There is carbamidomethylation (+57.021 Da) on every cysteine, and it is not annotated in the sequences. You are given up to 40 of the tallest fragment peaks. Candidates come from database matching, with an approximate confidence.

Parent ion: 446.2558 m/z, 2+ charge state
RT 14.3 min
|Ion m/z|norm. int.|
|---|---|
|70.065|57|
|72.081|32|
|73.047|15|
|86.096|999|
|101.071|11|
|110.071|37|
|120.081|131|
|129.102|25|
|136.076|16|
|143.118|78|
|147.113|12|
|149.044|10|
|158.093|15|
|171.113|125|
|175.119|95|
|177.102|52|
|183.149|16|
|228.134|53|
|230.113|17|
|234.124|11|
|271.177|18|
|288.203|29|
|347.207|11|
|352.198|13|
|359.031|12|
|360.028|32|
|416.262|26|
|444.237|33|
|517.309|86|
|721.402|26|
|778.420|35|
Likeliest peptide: LGGFTQIR - secure
Mods: none
Formula: C40H66N12O11
Monoisotopic mass: 890.4974 Da
Mass error: -0.4 ppm
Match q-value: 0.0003
Precursor neutral mass: 890.497 Da
Assigned peaks:
imm(L/I) 86.096
imm(F) 120.081
b(2) 171.113
y(1) 175.119
y(4) 517.309
a(2) 143.118
b(3) 228.134
y(7) 778.420
y(2) 288.203
y(3) 416.262
y(6) 721.402
y(2)-NH3 271.177
TQ internal 230.113
y(1)-NH3 158.093
y(6)-H2O++ 352.198
imm(Q) 101.071

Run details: The protease here was trypsin. How were the spectra acquired? On Q Exactive, using HCD.